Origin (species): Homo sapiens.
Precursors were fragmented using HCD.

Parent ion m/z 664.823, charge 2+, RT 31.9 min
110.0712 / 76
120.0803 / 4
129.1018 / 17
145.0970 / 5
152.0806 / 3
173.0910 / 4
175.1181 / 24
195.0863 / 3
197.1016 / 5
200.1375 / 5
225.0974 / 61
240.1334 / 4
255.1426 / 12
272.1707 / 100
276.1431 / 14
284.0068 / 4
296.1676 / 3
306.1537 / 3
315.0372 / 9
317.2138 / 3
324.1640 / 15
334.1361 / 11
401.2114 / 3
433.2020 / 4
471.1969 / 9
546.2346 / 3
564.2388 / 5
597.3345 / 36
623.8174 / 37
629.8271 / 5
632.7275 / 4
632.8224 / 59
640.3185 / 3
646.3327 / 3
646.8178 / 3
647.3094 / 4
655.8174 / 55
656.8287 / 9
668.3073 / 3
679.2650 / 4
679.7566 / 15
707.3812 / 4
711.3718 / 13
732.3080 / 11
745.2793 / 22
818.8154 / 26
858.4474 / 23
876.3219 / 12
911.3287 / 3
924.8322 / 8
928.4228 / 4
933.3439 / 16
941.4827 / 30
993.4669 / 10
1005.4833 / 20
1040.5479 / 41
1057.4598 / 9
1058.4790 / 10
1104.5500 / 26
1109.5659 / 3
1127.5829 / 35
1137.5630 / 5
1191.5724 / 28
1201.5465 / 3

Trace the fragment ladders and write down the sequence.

Converting the precursor at m/z 664.823 (2+) to neutral mass gives 1327.631 Da.

y ladder, read from the C-terminal end, beginning with water plus a proton (19.018):
y1 175.1181: +156.1003 = R
y2 272.1707: +97.0526 = P
y3 401.2114: +129.0407 = E
y5 597.3345: +196.1231 = a gap that may be P + V (this step gives no order)
y6 711.3718: +114.0373 = N
y7 858.4474: +147.0756 = F
y8 1005.4833: +147.0359 = M(+15.99)
y9 1104.5500: +99.0667 = V
y10 1191.5724: +87.0224 = S
From the final y ion to the whole peptide (MH+): 137.07 = H

b ladder, read from the N-terminal end, beginning with a proton (1.007):
b2 225.0974: +224.0901 = a gap that may be H + S (this step gives no order)
b3 324.1640: +99.0666 = V
b4 471.1969: +147.0329 = M(+15.99)
b6 732.3080: +261.1111 = a gap that may be F + N (this step gives no order)
b8 928.4228: +196.1148 = a gap that may be P + V (this step gives no order)
b9 1057.4598: +129.0370 = E
What is left from the last b ion to MH+ less water: 253.17 = a gap that may be P + R (this step gives no order)

Combined: HSVM(ox)FN[196.1148]EPR. These steps give only the mass of each gap.

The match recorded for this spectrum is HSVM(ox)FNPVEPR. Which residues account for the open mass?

The gap of 196.1148 is PV, calculated 196.121.
Whole peptide: calculated 1327.634 Da, measured 1327.631.

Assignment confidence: 99%
Peak labels: [(110.0712, "immonium H"), (120.0803, "immonium F"), (175.1181, "y1"), (197.1016, "a2"), (225.0974, "b2"), (255.1426, "y2-17"), (272.1707, "y2"), (296.1676, "a3"), (306.1537, "b3-18"), (324.1640, "b3"), (401.2114, "y3"), (471.1969, "b4"), (597.3345, "y5"), (632.8224, "p-64(2+)"), (655.8174, "p-18(2+)"), (668.3073, "b6-64"), (711.3718, "y6"), (732.3080, "b6"), (858.4474, "y7"), (928.4228, "b8"), (941.4827, "y8-64"), (993.4669, "b9-64"), (1005.4833, "y8"), (1040.5479, "y9-64"), (1057.4598, "b9"), (1104.5500, "y9"), (1127.5829, "y10-64"), (1191.5724, "y10")]